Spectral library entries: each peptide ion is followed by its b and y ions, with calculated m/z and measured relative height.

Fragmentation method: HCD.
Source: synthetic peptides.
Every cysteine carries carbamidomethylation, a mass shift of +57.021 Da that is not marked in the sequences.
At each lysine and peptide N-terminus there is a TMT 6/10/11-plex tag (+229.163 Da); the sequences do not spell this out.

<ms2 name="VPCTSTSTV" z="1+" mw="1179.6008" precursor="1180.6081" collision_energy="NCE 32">
<moz>329.239 426.291 586.322 687.370 774.402 852.377 875.449 962.481 1063.529</moz>
<RelativeIntensity>100.00 11.00 7.00 10.00 10.00 49.00 12.00 11.00 9.00</RelativeIntensity>
<assignment>"b1+" "b2+" "b3+" "b4+" "b5+" "y8+" "b6+" "b7+" "b8+"</assignment>
</ms2>

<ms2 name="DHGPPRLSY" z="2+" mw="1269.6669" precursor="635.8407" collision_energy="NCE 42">
<moz>182.081 269.113 318.669 345.197 445.246 482.256 539.278 545.304 635.351 732.404 789.425 926.484</moz>
<RelativeIntensity>18.01 7.00 10.00 71.00 12.00 25.00 68.02 17.00 56.01 34.01 37.99 100.00</RelativeIntensity>
<assignment>"y1+" "y2+" "b4++" "b1+" "b6++" "b2+" "b3+" "b8++" "y5+" "y6+" "y7+" "y8+"</assignment>
</ms2>

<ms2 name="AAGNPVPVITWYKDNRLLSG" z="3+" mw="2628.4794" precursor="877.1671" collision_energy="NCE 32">
<moz>301.207 372.244 429.266 543.309 640.362 659.383 739.430 740.909 774.410 791.433 847.975 928.545 935.551 946.036 986.059 1044.096 1048.635 1101.118 1129.628 1131.668 1165.147 1294.732 1581.859 1891.064</moz>
<RelativeIntensity>16.00 12.00 8.00 100.00 4.00 72.02 56.01 8.00 4.00 16.00 8.00 8.00 12.00 52.00 64.01 24.00 4.00 8.00 8.00 8.00 8.00 8.00 8.00 8.00</RelativeIntensity>
<assignment>"b1+" "b2+" "b3+" "b4+" "b5+" "y6+" "b6+" "y10++" "y7+" "y11++" "y12++" "b13++" "b8+" "y14++" "b14++" "y16++" "b9+" "y17++" "y18++" "y8+" "y19++" "y9+" "y11+" "y14+"</assignment>
</ms2>

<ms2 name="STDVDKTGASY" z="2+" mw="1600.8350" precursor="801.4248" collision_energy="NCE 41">
<moz>182.081 269.113 317.202 418.250 533.277 552.819 603.343 631.853 632.345 667.372 710.888 747.372 855.477 970.504 1069.573 1184.600 1285.647</moz>
<RelativeIntensity>2.00 4.00 17.00 9.00 100.00 7.00 4.00 10.00 21.00 7.00 3.00 73.00 29.00 8.00 8.00 3.00 4.00</RelativeIntensity>
<assignment>"y1+" "y2+" "b1+" "b2+" "b3+" "b6++" "b7++" "b8++" "b4+" "b9++" "b10++" "b5+" "y6+" "y7+" "y8+" "y9+" "y10+"</assignment>
</ms2>

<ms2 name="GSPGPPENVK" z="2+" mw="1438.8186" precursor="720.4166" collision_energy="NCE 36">
<moz>287.192 374.224 376.276 408.245 456.771 471.276 475.344 485.282 528.298 533.808 577.324 589.387 625.351 718.430 815.482 851.446 912.535 965.489 969.557 1064.557 1066.609 1153.641</moz>
<RelativeIntensity>21.00 100.00 47.00 6.00 49.00 1.00 18.01 6.00 42.99 28.00 7.00 30.00 4.00 7.00 33.01 17.00 50.00 22.00 24.00 20.00 85.01 11.00</RelativeIntensity>
<assignment>"b1+" "b2+" "y1+" "y5++" "y6++" "b3+" "y2+" "y7++" "b4+" "y8++" "y9++" "y3+" "b5+" "y4+" "y5+" "b7+" "y6+" "b8+" "y7+" "b9+" "y8+" "y9+"</assignment>
</ms2>

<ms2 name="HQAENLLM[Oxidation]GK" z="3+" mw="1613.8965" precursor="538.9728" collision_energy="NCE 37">
<moz>248.147 283.666 290.670 347.212 348.187 367.229 376.276 405.209 433.297 461.751 495.288 566.325 580.333 693.417 695.367 809.410 922.494 1035.578</moz>
<RelativeIntensity>21.00 22.00 5.00 3.00 31.01 21.00 10.00 100.00 60.99 26.00 18.01 14.00 38.99 11.00 17.00 42.99 12.00 2.00</RelativeIntensity>
<assignment>"b2++" "b3++" "y3++" "y4++" "b4++" "b1+" "y1+" "b5++" "y2+" "b6++" "b2+" "b3+" "y3+" "y4+" "b4+" "b5+" "b6+" "b7+"</assignment>
</ms2>

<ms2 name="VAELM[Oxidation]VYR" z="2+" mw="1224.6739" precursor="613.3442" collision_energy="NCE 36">
<moz>175.119 329.239 338.182 400.276 437.251 529.318 642.402 697.370 789.438 826.413 888.506 897.450 1051.570</moz>
<RelativeIntensity>100.00 64.60 13.54 27.08 15.62 86.47 91.65 5.21 35.42 2.08 16.66 14.59 5.21</RelativeIntensity>
<assignment>"y1+" "b1+" "y2+" "b2+" "y3+" "b3+" "b4+" "y5+" "b5+" "y6+" "b6+" "y7+" "b7+"</assignment>
</ms2>

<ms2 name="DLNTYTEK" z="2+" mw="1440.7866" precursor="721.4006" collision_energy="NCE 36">
<moz>345.197 376.276 458.281 505.318 572.324 606.366 673.372 769.429 836.435 870.477 937.483 984.520 1066.525 1097.604</moz>
<RelativeIntensity>100.00 62.99 38.99 27.00 46.00 50.98 38.99 41.99 30.00 31.01 20.00 35.01 27.00 34.01</RelativeIntensity>
<assignment>"b1+" "y1+" "b2+" "y2+" "b3+" "y3+" "b4+" "y4+" "b5+" "y5+" "b6+" "y6+" "b7+" "y7+"</assignment>
</ms2>

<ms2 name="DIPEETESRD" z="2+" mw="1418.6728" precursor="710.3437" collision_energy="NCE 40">
<moz>290.146 345.197 377.178 458.281 481.707 506.221 555.334 607.268 643.825 684.377 736.311 813.419 865.353 914.467 962.406 1043.509 1075.490 1130.542</moz>
<RelativeIntensity>2.00 100.00 35.01 45.00 1.00 3.00 3.00 12.00 5.00 16.00 10.00 13.00 3.00 6.00 26.00 5.00 23.00 2.00</RelativeIntensity>
<assignment>"y2+" "b1+" "y3+" "b2+" "y8++" "y4+" "b3+" "y5+" "b9++" "b4+" "y6+" "b5+" "y7+" "b6+" "y8+" "b7+" "y9+" "b8+"</assignment>
</ms2>

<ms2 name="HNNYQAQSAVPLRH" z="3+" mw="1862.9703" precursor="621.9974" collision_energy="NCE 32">
<moz>156.077 241.140 261.661 298.161 311.195 312.178 367.229 379.693 390.230 425.262 443.722 454.259 479.241 481.272 489.778 522.315 543.270 586.786 595.315 621.383 692.420 758.378 779.452 854.958 886.437 907.511 957.474 978.548 1085.533 1106.607 1243.602</moz>
<RelativeIntensity>15.00 4.00 16.00 54.00 4.00 6.00 20.00 43.99 2.00 6.00 93.02 2.00 52.00 8.00 3.00 100.00 25.00 17.00 28.00 37.01 32.01 39.99 58.01 10.00 27.00 26.00 27.00 27.00 4.00 7.00 2.00</RelativeIntensity>
<assignment>"y1+" "b2++" "y4++" "b3++" "y5++" "y2+" "b1+" "b4++" "y7++" "y3+" "b5++" "y8++" "b6++" "b2+" "y9++" "y4+" "b7++" "b8++" "b3+" "y5+" "y6+" "b4+" "y7+" "b13++" "b5+" "y8+" "b6+" "y9+" "b7+" "y10+" "b9+"</assignment>
</ms2>

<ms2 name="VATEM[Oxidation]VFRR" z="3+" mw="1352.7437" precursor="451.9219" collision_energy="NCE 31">
<moz>166.114 175.119 239.648 289.182 329.239 362.700 400.276 427.221 477.745 478.288 501.323 513.263 577.357 590.323 630.366 777.401 876.470</moz>
<RelativeIntensity>1.09 80.42 5.44 11.96 21.74 8.70 36.96 4.35 1.09 17.40 59.77 5.44 9.78 11.96 100.00 8.70 2.17</RelativeIntensity>
<assignment>"y2++" "y1+" "y3++" "y4++" "b1+" "y5++" "b2+" "y6++" "y7++" "y3+" "b3+" "y8++" "y4+" "b8++" "b4+" "b5+" "b6+"</assignment>
</ms2>

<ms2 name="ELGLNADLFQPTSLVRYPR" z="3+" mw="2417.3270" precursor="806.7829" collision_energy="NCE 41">
<moz>175.119 272.172 296.172 345.706 359.213 402.248 435.235 445.764 472.297 529.318 544.814 591.336 608.844 642.402 682.378 690.405 738.920 756.445 796.433 803.489 827.482 831.952 890.521 942.509 945.515 974.026 991.568 992.557 1030.568 1055.593 1088.621 1122.615 1202.662 1216.680 1330.720</moz>
<RelativeIntensity>30.00 20.00 1.00 2.00 62.01 2.00 16.00 4.00 26.00 72.02 23.00 8.00 4.00 50.98 6.00 3.00 27.00 36.01 2.00 1.00 10.00 2.00 2.00 100.00 1.00 3.00 2.00 2.00 5.00 17.00 18.01 2.00 3.00 2.00 1.00</RelativeIntensity>
<assignment>"y1+" "y2+" "y4++" "y5++" "b1+" "y6++" "y3+" "y7++" "b2+" "b3+" "y9++" "y4+" "y10++" "b4+" "y11++" "y5+" "y12++" "b5+" "y13++" "y6+" "b6+" "y14++" "y7+" "b7+" "y16++" "y17++" "y8+" "b16++" "y18++" "b8+" "y9+" "b18++" "b9+" "y10+" "b10+"</assignment>
</ms2>

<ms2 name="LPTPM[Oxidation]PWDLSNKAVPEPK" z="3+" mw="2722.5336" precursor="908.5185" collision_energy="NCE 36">
<moz>343.254 376.276 440.307 473.328 541.355 602.371 613.897 670.919 699.424 714.435 770.977 785.443 798.492 828.490 869.529 882.496 921.530 963.532 970.056 1013.066 1092.100 1126.114 1142.624 1191.151 1226.787 1340.830 1427.862 1540.946</moz>
<RelativeIntensity>97.02 18.99 4.00 97.02 20.00 5.00 6.00 5.00 100.00 9.00 26.00 4.00 12.00 6.00 11.00 4.00 2.00 5.00 24.00 5.00 7.00 4.00 3.00 6.00 2.00 2.00 3.00 2.00</RelativeIntensity>
<assignment>"b1+" "y1+" "b2+" "y2+" "b3+" "y3+" "y7++" "y8++" "y4+" "y9++" "y10++" "b5+" "y5+" "y11++" "y6+" "b6+" "y12++" "b13++" "y13++" "b14++" "y15++" "b16++" "y16++" "y17++" "y7+" "y8+" "y9+" "y10+"</assignment>
</ms2>

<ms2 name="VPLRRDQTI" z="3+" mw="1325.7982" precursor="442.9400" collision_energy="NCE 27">
<moz>132.102 233.150 329.239 348.242 361.208 426.291 483.806 499.791 632.336 695.477</moz>
<RelativeIntensity>33.01 17.00 27.00 8.00 18.01 8.00 100.00 13.00 4.00 5.00</RelativeIntensity>
<assignment>"y1+" "y2+" "b1+" "b4++" "y3+" "b2+" "b6++" "y8++" "y5+" "b4+"</assignment>
</ms2>